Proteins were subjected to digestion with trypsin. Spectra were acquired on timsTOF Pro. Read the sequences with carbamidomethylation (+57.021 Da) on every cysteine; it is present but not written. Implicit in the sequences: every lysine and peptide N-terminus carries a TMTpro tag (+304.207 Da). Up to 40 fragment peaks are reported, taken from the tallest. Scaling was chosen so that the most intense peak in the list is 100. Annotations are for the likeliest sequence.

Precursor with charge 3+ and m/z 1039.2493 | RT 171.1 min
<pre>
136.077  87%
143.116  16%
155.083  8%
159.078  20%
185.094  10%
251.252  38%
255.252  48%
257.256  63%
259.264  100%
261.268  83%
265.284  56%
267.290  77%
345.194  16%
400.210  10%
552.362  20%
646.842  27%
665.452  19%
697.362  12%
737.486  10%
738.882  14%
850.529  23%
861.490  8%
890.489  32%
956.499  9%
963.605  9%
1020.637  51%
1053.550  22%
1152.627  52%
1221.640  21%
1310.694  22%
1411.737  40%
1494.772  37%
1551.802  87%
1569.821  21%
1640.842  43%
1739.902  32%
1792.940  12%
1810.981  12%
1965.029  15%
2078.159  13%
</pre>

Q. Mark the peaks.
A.
* 552.362 = y2
* 665.452 = y3
* 850.529 = y5
* 963.605 = y6
* 1020.637 = y7
* 890.489 = b6
* 1053.550 = b7
* 1152.627 = b8
* 1310.694 = b10
* 1411.737 = b11
* 1569.821 = b13
* 1640.842 = b14
* 1739.902 = b15
* 1221.640 = b9-H2O
* 1494.772 = b12-H2O
* 1551.802 = b13-H2O
* 1792.940 = b16-H2O
* 1965.029 = b18-H2O
* 159.078 = internal GT
* 136.077 = immonium Y

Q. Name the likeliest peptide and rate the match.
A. NELGTAYVSATTGAVATALGLNALTK
Certainty: 99%

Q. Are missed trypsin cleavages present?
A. Missed cleavages: none.

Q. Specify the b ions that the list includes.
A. b6, b7, b8, b10, b11, b13, b14 and b15.

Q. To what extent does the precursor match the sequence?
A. Error in ppm: -5.2 (calculated m/z 1039.2547).